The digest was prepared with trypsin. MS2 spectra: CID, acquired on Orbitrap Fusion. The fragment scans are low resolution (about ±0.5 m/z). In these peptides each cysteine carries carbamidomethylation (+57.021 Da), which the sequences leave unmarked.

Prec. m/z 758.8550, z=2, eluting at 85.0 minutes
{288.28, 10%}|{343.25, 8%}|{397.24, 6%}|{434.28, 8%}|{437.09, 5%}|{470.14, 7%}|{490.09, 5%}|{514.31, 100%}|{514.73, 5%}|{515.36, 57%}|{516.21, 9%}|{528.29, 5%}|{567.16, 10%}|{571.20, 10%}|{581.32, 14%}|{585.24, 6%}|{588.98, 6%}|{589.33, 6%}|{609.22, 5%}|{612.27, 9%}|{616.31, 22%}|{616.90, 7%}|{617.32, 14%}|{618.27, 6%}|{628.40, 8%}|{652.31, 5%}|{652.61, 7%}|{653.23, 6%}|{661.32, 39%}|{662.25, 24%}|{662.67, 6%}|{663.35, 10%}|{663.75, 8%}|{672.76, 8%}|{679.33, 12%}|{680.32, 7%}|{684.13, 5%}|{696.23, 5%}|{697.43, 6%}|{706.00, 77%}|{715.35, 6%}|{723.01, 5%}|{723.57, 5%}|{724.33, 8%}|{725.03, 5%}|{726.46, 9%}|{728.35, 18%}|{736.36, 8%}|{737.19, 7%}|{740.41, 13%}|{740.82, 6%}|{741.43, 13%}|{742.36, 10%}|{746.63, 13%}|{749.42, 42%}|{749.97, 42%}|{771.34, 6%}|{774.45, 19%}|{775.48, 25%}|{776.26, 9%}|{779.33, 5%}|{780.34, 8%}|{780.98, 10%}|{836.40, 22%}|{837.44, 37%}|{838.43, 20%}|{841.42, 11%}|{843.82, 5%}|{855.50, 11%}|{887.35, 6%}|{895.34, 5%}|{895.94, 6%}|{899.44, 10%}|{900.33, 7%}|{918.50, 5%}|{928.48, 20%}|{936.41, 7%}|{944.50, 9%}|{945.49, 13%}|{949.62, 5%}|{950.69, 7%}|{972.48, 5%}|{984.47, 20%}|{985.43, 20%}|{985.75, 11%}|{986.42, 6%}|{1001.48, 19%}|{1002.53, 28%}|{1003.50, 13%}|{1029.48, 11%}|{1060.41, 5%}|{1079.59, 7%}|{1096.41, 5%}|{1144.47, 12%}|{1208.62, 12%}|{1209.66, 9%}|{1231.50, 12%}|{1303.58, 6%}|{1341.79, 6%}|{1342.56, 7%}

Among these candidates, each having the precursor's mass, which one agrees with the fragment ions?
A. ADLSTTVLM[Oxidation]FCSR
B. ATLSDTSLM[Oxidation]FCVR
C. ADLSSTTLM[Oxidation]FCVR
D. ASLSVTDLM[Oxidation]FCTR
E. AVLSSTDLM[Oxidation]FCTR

B, that is, ATLSDTSLM[Oxidation]FCVR.

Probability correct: 0.99
Matched peaks:
749.97,prec-H2O++
616.31,y10++
928.48,y7
728.35,y5
581.32,y4
1231.50,y10
1144.47,y9
1029.48,y8
841.42,y6
571.20,b6-H2O
434.28,y3
470.14,b5-H2O
936.41,b9
1342.56,b12
589.33,b6
771.34,b8-H2O
918.50,b9-H2O